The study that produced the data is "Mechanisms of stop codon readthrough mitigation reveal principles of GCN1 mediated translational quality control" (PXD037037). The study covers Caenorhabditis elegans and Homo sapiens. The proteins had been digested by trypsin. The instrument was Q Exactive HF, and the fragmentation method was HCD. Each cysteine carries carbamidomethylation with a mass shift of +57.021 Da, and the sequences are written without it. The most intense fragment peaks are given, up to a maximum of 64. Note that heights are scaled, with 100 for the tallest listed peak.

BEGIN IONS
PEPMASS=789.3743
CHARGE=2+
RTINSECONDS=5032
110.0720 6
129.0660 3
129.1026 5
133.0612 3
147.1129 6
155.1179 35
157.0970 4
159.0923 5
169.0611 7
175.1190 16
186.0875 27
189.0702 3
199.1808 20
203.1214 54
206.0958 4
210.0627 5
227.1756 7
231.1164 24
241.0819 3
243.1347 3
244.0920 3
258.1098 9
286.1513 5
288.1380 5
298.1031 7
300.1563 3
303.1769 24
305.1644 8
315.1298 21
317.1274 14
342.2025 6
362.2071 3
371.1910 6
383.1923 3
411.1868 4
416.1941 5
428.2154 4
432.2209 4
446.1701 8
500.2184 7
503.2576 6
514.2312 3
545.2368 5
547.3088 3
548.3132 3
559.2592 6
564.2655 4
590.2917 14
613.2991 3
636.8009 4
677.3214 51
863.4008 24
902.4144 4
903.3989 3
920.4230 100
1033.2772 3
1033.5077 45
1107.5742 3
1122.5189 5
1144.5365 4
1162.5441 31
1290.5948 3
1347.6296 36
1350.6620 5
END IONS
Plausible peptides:
- VMGQELGWSSAEQR	0.99
Error: +2.3 ppm | Explained intensity: 75% | Taxon: Caenorhabditis elegans | Measured neutral mass: 1576.734 Da
Peak assignments:
| m/z | ion |
|---|---|
| 159.09 | immonium W |
| 175.12 | y1 |
| 186.09 | int GQ |
| 189.07 | int MG |
| 203.12 | a2 |
| 231.12 | b2 |
| 243.13 | int EL |
| 258.11 | int QE |
| 286.15 | y2-NH3 |
| 288.14 | b3 |
| 300.16 | int ELG |
| 303.18 | y2 |
| 315.13 | int GQE |
| 317.13 | int MGQ |
| 371.19 | int QEL |
| 416.19 | b4 |
| 428.22 | int GQEL |
| 432.22 | y3 |
| 446.17 | int MGQE |
| 503.26 | y4 |
| 545.24 | b5 |
| 590.29 | y5 |
| 636.80 | y11-H2O^2 |
| 677.32 | y6 |
| 863.40 | y7 |
| 902.41 | y8-H2O |
| 903.40 | y8-NH3 |
| 920.42 | y8 |
| 1033.51 | y9 |
| 1144.54 | y10-H2O |
| 1162.54 | y10 |
| 1347.63 | y12 |